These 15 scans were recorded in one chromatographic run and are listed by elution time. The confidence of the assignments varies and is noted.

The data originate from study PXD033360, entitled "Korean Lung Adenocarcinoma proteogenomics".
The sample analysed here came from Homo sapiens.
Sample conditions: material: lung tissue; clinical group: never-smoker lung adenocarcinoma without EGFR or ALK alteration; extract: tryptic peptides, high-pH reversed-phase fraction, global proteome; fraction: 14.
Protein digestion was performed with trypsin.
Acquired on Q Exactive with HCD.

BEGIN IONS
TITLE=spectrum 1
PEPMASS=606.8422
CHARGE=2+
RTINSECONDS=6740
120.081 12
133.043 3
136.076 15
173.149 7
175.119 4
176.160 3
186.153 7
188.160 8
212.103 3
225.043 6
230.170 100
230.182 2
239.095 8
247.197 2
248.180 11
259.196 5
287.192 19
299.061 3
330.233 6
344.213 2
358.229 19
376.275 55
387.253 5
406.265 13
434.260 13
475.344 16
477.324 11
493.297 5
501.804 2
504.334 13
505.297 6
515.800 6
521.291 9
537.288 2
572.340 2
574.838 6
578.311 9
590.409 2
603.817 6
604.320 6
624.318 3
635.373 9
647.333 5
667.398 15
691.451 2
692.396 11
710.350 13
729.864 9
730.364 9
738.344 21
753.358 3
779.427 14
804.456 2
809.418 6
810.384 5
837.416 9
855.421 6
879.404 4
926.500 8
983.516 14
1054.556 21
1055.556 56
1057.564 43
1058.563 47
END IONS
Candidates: {"(+229.16)-GFSGC(+57.02)VK(+229.16)": 0.99}
Elemental formula: C48[13C]8H91N11[15N]2O14S
Share of listed intensity explained: 45%
Protein: Laminin subunit alpha-5 (LAMA5, O15230)
What each peak is: 120.081 imm F, 133.043 imm C(cam), 230.170 intact tag, 259.196 a1, 287.192 b1, 376.275 y1, 406.265 a2, 434.260 b2, 475.344 y2, 493.297 a3, 521.291 b3, 578.311 b4, 635.373 y3, 692.396 y4, 710.350 a5, 738.344 b5, 779.427 y5, 809.418 a6, 837.416 b6, 926.500 y6

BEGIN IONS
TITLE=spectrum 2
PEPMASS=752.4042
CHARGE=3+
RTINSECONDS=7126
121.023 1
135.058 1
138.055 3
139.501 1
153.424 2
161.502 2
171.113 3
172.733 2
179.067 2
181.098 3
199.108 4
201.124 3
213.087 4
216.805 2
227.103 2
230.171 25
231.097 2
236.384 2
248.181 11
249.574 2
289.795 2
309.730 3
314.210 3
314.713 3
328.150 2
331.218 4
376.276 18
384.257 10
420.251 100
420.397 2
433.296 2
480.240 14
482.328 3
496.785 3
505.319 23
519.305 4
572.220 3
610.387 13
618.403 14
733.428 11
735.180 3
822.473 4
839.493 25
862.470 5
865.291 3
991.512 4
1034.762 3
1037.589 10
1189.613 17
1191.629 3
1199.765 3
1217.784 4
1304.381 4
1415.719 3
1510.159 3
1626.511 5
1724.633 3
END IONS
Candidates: {"(+229.16)-RLQPDPEPTEEDIEK(+229.16) isolated at M+1": 0.99}
Elemental formula: C92[13C]8H162N22[15N]2O34
Share of listed intensity explained: 70%
What each peak is: 171.113 internal PT-CO, 181.098 internal PT-H2O, 199.108 internal PT, 213.087 internal PD, 227.103 internal PE, 230.171 intact tag, 231.097 internal TE, 314.210 b3++, 314.713 b3++ M+1, 328.150 internal EPT, 376.276 y1, 420.251 b5++, 482.328 b2-NH3, 505.319 y2, 572.220 internal PTEED, 610.387 b3-NH3, 618.403 y3, 733.428 y4, 822.473 b5-NH3, 839.493 b5, 862.470 y5, 991.512 y6, 1189.613 y8, 1415.719 y10

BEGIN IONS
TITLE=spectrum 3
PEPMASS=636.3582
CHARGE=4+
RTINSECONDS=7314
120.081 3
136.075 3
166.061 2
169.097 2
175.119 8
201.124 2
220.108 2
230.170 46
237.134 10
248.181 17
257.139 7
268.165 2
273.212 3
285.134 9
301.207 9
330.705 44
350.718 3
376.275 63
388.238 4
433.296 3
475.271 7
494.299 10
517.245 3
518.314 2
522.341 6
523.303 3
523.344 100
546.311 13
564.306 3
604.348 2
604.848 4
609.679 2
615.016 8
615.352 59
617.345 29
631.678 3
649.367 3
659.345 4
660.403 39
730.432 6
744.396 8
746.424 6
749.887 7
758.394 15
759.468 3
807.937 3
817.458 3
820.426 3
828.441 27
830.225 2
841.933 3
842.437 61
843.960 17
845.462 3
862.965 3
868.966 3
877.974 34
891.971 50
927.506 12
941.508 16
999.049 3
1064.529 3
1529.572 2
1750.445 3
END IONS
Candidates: {"(+229.16)-ASSAALSC(+57.02)SPRPTPAVVHFK(+229.16) isolated at M+1": 0.99}
Elemental formula: C107[13C]8H187N29[15N]2O31S
Share of listed intensity explained: 68%
Protein: Tensin-2 (TNS2, Q63HR2)
What each peak is: 120.081 imm F, 169.097 internal PA, 201.124 internal LS, 230.170 intact tag, 237.134 internal VH, 257.139 internal HF-CO, 268.165 internal PAV, 273.212 a1, 285.134 internal HF, 301.207 b1, 330.705 y3++, 376.275 y1, 388.238 b2, 475.271 b3, 518.314 a4, 523.344 y2, 546.311 b4, 604.348 y9-NH3++, 604.848 y9-NH3++ M+1, 617.345 b5, 659.345 b11++, 660.403 y3, 730.432 b6, 749.887 b13-NH3++, 758.394 b13++, 759.468 y4, 817.458 b7, 842.437 b15++, 862.965 y13++, 891.971 b16++, 941.508 b17++, 1064.529 b9

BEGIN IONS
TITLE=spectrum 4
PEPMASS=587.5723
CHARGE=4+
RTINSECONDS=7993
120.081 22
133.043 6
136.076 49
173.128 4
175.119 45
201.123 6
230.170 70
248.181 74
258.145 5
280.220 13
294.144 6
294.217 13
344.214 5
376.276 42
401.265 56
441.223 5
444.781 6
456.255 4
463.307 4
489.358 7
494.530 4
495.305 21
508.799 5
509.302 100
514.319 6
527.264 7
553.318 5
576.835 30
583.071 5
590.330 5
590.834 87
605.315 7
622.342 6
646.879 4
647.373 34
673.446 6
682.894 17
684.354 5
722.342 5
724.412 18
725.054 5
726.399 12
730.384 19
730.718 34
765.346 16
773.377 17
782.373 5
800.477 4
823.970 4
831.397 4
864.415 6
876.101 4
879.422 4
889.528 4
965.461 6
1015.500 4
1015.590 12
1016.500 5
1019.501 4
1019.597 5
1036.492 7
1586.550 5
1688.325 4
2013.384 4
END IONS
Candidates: {"(+229.16)-K(+229.16)VDSEYIATVC(+57.02)GSFRR isolated at M+1": 0.99}
Elemental formula: C97[13C]8H170N26[15N]2O30S
Share of listed intensity explained: 61%
Protein: DNA polymerase beta (POLB, P06746)
What each peak is: 120.081 imm F, 133.043 imm C(cam), 136.076 imm Y, 173.128 internal TV-CO, 175.119 y1, 201.123 internal TV, 230.170 intact tag, 294.217 b1++, 401.265 b3++, 441.223 y7++, 444.781 b4++, 509.302 b5++, 527.264 y9++, 590.834 b6++, 605.315 y5-NH3, 622.342 y5, 647.373 b7++, 682.894 b8++, 724.412 b9-H2O++, 765.346 y6-NH3, 773.377 y13++, 782.373 y6, 864.415 y7-NH3, 965.461 y8-NH3, 1036.492 y9-NH3

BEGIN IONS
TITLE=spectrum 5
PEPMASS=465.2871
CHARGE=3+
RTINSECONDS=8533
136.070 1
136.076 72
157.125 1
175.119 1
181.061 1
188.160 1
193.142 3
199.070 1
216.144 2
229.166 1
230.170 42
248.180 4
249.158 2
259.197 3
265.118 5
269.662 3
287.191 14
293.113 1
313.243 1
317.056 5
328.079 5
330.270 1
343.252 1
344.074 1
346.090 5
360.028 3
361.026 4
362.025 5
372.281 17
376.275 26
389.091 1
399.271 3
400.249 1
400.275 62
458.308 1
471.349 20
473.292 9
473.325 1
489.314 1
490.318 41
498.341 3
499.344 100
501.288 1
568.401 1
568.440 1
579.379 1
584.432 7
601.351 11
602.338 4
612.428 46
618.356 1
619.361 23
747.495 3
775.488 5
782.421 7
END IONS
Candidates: {"(+229.16)-GLVLYENK(+229.16)": 0.99}
Elemental formula: C59[13C]8H110N12[15N]2O17
Share of listed intensity explained: 87%
Protein: Protein Niban 2 (NIBAN2, Q96TA1)
What each peak is: 136.076 imm Y, 230.170 intact tag, 259.197 a1, 265.118 internal YE-CO, 287.191 b1, 293.113 internal YE, 372.281 a2, 376.275 y1, 400.275 b2, 471.349 a3, 473.292 y2-NH3, 490.318 y2, 499.344 b3, 584.432 a4, 601.351 y3-H2O, 602.338 y3-NH3, 612.428 b4, 619.361 y3, 747.495 a5, 775.488 b5, 782.421 y4

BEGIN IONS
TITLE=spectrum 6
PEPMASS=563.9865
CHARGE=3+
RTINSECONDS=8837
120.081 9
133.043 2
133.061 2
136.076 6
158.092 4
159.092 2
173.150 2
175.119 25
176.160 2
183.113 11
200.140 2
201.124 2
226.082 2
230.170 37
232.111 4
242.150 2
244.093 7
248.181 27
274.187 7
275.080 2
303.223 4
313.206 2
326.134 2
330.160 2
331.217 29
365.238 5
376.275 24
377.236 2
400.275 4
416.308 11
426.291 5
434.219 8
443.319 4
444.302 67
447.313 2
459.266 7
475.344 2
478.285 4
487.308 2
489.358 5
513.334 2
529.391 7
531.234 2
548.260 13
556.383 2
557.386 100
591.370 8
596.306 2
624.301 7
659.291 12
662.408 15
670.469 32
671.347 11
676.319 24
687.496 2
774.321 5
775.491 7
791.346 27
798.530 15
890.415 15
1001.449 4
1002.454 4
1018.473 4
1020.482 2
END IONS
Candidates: {"(+229.16)-TILLQVDQNC(+57.02)VR isolated at M+2": 0.99}
Elemental formula: C69[13C]4H127N20[15N]O22S
Share of listed intensity explained: 71%
Protein: UV radiation resistance-associated gene protein (UVRAG, Q9P2Y5)
What each peak is: 133.043 imm C(cam), 158.092 y1-NH3, 175.119 y1, 230.170 intact tag, 242.150 internal LQ, 244.093 internal DQ, 274.187 y2, 275.080 internal NC(+57.02), 303.223 a1, 331.217 b1, 416.308 a2, 426.291 b2-H2O, 434.219 y3, 444.302 b2, 529.391 a3, 531.234 y4-NH3, 548.260 y4, 557.386 b3, 659.291 y5-NH3, 670.469 b4, 676.319 y5, 774.321 y6-NH3, 791.346 y6, 798.530 b5, 890.415 y7, 1001.449 y8-NH3, 1002.454 y8-NH3 M+1, 1018.473 y8

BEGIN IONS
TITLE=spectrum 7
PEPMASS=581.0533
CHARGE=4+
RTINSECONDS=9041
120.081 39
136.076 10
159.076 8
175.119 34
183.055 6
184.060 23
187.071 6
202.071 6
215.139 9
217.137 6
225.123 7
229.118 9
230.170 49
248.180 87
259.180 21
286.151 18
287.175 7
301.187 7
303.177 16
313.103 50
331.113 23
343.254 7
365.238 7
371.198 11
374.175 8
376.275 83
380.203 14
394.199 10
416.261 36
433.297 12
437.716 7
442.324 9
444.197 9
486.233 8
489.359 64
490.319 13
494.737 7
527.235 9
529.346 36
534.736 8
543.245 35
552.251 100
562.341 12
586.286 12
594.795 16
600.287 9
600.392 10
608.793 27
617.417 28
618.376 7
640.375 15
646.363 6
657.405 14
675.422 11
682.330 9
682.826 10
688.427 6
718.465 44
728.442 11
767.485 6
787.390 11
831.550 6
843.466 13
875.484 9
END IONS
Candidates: {"(+229.16)-EGSFHSNDLFLDAQLLQR isolated at M+2": 0.99}
Elemental formula: C100[13C]4H160N27[15N]O32
Share of listed intensity explained: 41%
Protein: GTPase IMAP family member 5 (GIMAP5, Q96F15)
What each peak is: 120.081 imm F, 175.119 y1, 230.170 intact tag, 286.151 y2-NH3, 303.177 y2, 394.199 b5++, 416.261 y3, 437.716 b6++, 494.737 b7++, 529.346 y4, 543.245 b8-H2O++, 552.251 b8++, 608.793 b9++, 640.375 y5-NH3, 657.405 y5, 682.330 b10++, 682.826 b10++ M+1, 728.442 y6, 787.390 b5, 843.466 y7

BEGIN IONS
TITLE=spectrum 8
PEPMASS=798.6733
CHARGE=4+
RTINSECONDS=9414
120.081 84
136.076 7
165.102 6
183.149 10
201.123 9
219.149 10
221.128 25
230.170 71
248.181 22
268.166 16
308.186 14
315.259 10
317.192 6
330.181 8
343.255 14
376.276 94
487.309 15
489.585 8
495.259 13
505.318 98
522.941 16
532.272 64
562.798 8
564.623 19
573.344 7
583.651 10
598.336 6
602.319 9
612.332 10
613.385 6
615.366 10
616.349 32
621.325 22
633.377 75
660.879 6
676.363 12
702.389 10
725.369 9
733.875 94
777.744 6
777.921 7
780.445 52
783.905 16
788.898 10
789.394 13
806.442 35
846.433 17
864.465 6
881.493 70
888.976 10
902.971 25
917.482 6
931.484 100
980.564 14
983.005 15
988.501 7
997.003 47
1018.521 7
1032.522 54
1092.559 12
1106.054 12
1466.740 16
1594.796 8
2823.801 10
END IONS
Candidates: {"(+229.16)-ITEEERHVQDQPLGMAFVTFQEK(+229.16) isolated at M+1": 0.99}
Elemental formula: C136[13C]8H226N34[15N]2O43S
Share of listed intensity explained: 83%
Protein: Mechanosensitive cation channel TMEM63A (TMEM63A, O94886)
What each peak is: 120.081 imm F, 201.123 internal VT, 230.170 intact tag, 268.166 internal PLG, 308.186 y3-H2O++, 315.259 a1, 317.192 y3++, 343.255 b1, 376.276 y1, 487.309 y2-H2O, 489.585 b10+++, 495.259 internal FVTF, 505.318 y2, 532.272 b11+++, 562.798 b7++, 564.623 b12+++, 573.344 b3, 602.319 b13+++, 612.332 b8++, 615.366 y3-H2O, 616.349 y3-NH3, 621.325 b14+++, 633.377 y3, 676.363 b9++, 702.389 b4, 725.369 b10-NH3++, 733.875 b10++, 780.445 y4, 788.898 b11-H2O++, 789.394 b11-NH3++, 846.433 b12++, 864.465 y5-NH3, 881.493 y5, 902.971 b13++, 931.484 b14++, 980.564 y6, 997.003 b15++, 1032.522 b16++, 1106.054 b17++, 1466.740 b10, 1594.796 b11

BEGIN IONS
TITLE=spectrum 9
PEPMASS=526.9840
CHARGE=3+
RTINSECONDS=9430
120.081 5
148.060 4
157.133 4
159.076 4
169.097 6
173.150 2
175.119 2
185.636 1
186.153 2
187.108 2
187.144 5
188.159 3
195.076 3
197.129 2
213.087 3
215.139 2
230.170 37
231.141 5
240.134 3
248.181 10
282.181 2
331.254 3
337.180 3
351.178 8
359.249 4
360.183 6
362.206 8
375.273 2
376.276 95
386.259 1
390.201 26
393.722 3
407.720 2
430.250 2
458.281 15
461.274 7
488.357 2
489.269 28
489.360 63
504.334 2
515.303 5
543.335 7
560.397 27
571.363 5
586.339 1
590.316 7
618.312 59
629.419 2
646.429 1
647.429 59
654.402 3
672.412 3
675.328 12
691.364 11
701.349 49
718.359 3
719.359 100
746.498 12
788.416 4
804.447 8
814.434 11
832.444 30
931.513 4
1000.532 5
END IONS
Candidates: {"(+229.16)-C(+57.02)VETIVSAIK(+229.16) isolated at M+1": 0.99}
Elemental formula: C64[13C]8H126N14[15N]2O20S
Share of listed intensity explained: 82%
Protein: Protein mono-ADP-ribosyltransferase PARP14 (PARP14, Q460N5)
What each peak is: 159.076 internal SA, 169.097 internal VS-H2O, 187.108 internal VS, 187.144 internal TI-CO, 197.129 internal TI-H2O, 215.139 internal TI, 230.170 intact tag, 359.249 y1-NH3, 362.206 a1, 376.276 y1, 390.201 b1, 461.274 a2, 489.269 b2, 489.360 y2, 560.397 y3, 590.316 a3, 618.312 b3, 629.419 y4-H2O, 647.429 y4, 691.364 a4, 701.349 b4-H2O, 719.359 b4, 746.498 y5, 804.447 a5, 814.434 b5-H2O, 832.444 b5, 931.513 b6, 1000.532 b7-H2O

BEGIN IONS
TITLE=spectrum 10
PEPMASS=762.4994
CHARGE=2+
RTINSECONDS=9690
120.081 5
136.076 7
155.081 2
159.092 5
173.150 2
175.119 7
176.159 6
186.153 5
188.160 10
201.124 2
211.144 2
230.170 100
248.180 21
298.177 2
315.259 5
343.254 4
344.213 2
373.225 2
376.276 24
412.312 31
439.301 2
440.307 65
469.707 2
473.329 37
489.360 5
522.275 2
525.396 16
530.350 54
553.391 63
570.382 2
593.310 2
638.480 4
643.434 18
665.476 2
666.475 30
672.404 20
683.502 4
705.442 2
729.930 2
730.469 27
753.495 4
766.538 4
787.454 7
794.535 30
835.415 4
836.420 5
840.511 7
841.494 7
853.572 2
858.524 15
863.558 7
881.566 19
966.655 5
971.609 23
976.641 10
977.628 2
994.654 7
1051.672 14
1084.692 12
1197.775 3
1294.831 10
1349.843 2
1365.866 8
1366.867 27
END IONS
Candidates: {"(+229.16)-PLILQSLGPK(+229.16)": 0.99}
Elemental formula: C66[13C]8H128N14[15N]2O17
Share of listed intensity explained: 77%
Protein: CD2-associated protein (CD2AP, Q9Y5K6)
What each peak is: 155.081 internal GP, 201.124 internal SL, 230.170 intact tag, 376.276 y1, 412.312 a2, 440.307 b2, 473.329 y2, 525.396 a3, 530.350 y3, 553.391 b3, 638.480 a4, 643.434 y4, 666.475 b4, 730.469 y5, 753.495 prec-H2O++, 766.538 a5, 794.535 b5, 840.511 y6-H2O, 841.494 y6-NH3, 853.572 a6, 858.524 y6, 863.558 b6-H2O, 881.566 b6, 966.655 a7, 971.609 y7, 976.641 b7-H2O, 977.628 b7-NH3, 994.654 b7, 1051.672 b8, 1084.692 y8, 1197.775 y9

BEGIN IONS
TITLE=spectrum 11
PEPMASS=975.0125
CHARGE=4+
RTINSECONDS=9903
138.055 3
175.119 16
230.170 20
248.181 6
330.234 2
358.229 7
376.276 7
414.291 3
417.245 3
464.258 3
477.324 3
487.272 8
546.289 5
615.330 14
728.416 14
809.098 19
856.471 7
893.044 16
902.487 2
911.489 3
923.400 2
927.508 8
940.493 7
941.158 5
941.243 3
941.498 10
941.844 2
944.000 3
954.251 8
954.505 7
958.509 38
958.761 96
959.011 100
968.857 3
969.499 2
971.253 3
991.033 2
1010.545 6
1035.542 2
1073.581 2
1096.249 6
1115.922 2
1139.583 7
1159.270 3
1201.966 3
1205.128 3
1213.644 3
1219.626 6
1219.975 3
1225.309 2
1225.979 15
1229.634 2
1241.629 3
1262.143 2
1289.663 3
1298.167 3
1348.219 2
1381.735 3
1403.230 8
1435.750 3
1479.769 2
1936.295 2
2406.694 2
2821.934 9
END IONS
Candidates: {"(+229.16)-QEQIQAM(+15.99)PLADSQAVREQLRQEQALLEEIER isolated at M+2": 0.75, "(+229.16)-QEQIQAMP(+15.99)LADSQAVREQLRQEQALLEEIER isolated at M+2": 0.05, "anything else": 0.20}
Protein: Plectin (PLEC, Q15149)
What each peak is (first sequence): 175.119 y1, 230.170 intact tag, 330.234 a1, 358.229 b1, 417.245 y3, 487.272 b2, 546.289 y4, 615.330 b3, 728.416 b4, 809.098 y20+++, 856.471 b5, 927.508 b6, 941.158 y24+++, 941.498 y24+++ M+1, 958.509 prec-CH4SO++++, 958.761 prec-CH4SO++++ M+1, 959.011 prec-CH4SO++++ M+2, 1010.545 b7-CH4SO, 1229.634 y10, 1262.143 y21-NH3++

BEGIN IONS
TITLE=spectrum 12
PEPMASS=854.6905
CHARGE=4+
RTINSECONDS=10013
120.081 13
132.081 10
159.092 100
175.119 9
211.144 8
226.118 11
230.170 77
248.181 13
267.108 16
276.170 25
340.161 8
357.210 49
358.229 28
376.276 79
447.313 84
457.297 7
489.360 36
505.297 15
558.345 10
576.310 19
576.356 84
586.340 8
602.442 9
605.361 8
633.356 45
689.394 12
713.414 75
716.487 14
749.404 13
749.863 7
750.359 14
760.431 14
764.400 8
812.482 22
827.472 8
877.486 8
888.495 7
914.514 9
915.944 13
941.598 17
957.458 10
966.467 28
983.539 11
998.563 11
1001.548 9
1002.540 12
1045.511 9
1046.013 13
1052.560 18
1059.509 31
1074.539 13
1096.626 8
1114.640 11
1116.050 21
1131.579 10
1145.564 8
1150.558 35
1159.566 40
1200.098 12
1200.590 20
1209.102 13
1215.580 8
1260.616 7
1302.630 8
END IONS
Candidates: {"(+229.16)-QFQPTQDNVEREETWLSVWVHEAK(+229.16) isolated at M+1": 0.99}
Elemental formula: C148[13C]8H234N38[15N]2O46
Share of listed intensity explained: 70%
Protein: RAS protein activator like-3 (RASAL3, Q86YV0)
What each peak is: 120.081 imm F, 159.092 imm W, 226.118 internal QP, 230.170 intact tag, 267.108 internal HE, 357.210 y4++, 358.229 b1, 376.276 y1, 447.313 y2, 505.297 b2, 558.345 y3-H2O, 576.356 y3, 605.361 a3, 633.356 b3, 713.414 y4, 812.482 y5, 915.944 b13++, 957.458 b14-H2O++, 966.467 b14++, 998.563 y6, 1059.509 b15++, 1074.539 b7, 1116.050 b16++, 1150.558 b17-H2O++, 1159.566 b17++, 1200.098 b18-H2O++, 1200.590 b18-NH3++, 1209.102 b18++

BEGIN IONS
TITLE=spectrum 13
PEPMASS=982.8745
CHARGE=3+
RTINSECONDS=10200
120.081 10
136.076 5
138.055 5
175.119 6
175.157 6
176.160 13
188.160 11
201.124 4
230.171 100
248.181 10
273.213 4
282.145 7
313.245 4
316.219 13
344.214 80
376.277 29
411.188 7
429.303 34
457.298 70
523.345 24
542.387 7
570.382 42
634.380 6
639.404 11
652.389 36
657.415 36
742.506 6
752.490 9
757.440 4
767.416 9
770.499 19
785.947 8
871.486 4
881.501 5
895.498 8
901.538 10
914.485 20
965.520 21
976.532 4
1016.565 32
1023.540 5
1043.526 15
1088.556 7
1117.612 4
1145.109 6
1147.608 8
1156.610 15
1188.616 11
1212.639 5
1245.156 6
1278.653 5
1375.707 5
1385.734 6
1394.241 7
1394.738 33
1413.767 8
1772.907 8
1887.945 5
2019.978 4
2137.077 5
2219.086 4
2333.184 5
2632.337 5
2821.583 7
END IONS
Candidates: {"(+229.16)-NIISLMDTSGNGK(+229.16)LEFDEFK(+229.16) isolated at M+1": 0.90}
Elemental formula: C123[13C]12H216N27[15N]3O40S
Share of listed intensity explained: 78%
Protein: Calpain-9 (CAPN9, O14815)
What each peak is: 120.081 imm F, 201.124 internal IS, 230.171 intact tag, 316.219 a1, 344.214 b1, 376.277 y1, 429.303 a2, 457.298 b2, 523.345 y2, 542.387 a3, 570.382 b3, 634.380 y3-H2O, 639.404 b4-H2O, 652.389 y3, 657.415 b4, 742.506 a5, 752.490 b5-H2O, 757.440 y8++, 767.416 y4, 770.499 b5, 785.947 y9++, 871.486 y11++, 895.498 b13++, 901.538 b6, 914.485 y5, 965.520 y13++, 976.532 prec-H2O+++, 1016.565 b7, 1043.526 y6, 1088.556 y15++, 1117.612 b8, 1147.608 b17++, 1156.610 y7, 1188.616 y17++, 1245.156 y18++, 1375.707 b11

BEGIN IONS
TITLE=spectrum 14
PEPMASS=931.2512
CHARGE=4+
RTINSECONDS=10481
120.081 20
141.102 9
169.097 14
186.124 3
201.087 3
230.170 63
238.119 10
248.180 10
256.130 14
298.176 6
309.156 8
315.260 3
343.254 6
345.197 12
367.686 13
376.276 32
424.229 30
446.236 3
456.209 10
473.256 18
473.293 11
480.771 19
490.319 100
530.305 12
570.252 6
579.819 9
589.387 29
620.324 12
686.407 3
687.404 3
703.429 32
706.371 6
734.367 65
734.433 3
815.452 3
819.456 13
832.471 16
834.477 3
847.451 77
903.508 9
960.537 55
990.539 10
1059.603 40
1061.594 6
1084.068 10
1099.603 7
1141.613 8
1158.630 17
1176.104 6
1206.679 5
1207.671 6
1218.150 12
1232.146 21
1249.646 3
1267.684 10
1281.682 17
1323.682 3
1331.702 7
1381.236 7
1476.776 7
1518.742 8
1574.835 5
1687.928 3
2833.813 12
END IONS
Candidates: {"(+229.16)-DQFNLIVFSTEATQWRPSLVPASAENVNK(+229.16) isolated at M+2": 0.98}
Elemental formula: C162[13C]8H265N41[15N]2O50
Share of listed intensity explained: 77%
Protein: Inter-alpha-trypsin inhibitor heavy chain H4 (ITIH4, Q14624)
What each peak is: 120.081 imm F, 141.102 internal PA-CO, 169.097 internal PA, 201.087 internal EA, 230.170 intact tag, 238.119 internal PAS-H2O, 256.130 internal PAS, 298.176 internal PSL, 345.197 b1, 376.276 y1, 456.209 internal PASAE, 473.256 b2, 473.293 y2-NH3, 490.319 y2, 570.252 internal PASAEN, 579.819 y9++, 589.387 y3, 620.324 b3, 686.407 y4-NH3, 687.404 y4-NH3 M+1, 703.429 y4, 706.371 a4, 734.367 b4, 815.452 y5-NH3, 819.456 a5, 832.471 y5, 847.451 b5, 903.508 y6, 960.537 b6, 990.539 y7, 1059.603 b7, 1141.613 y9-NH3, 1158.630 y9, 1206.679 b8, 1232.146 b19++, 1281.682 b20++

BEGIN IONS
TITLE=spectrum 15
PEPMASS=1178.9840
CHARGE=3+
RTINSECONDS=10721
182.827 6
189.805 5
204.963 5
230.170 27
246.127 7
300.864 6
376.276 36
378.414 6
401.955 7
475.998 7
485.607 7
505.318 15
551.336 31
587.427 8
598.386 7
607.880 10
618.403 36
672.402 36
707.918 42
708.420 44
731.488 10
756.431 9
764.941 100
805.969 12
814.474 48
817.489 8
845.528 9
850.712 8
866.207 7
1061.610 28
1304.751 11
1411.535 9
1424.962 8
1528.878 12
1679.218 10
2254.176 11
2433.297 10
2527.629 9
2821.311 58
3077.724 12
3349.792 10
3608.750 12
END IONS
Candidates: {"(+229.16)-K(+229.16)LENTGIEANVLC(+57.02)LESEISENILEK(+229.16) isolated at M+2": 0.99}
Elemental formula: C145[13C]12H265N34[15N]3O51S
Share of listed intensity explained: 68%
Protein: Protein SCAF11 (SCAF11, Q99590)
What each peak is: 230.170 intact tag, 376.276 y1, 505.318 y2, 551.336 b6++, 587.427 b1, 607.880 b7++, 618.403 y3, 672.402 b8++, 707.918 b9++, 708.420 b9++ M+1, 731.488 y4, 756.431 b10-NH3++, 764.941 b10++, 805.969 b11-NH3++, 814.474 b11++, 845.528 y5, 1061.610 y7, 1528.878 b10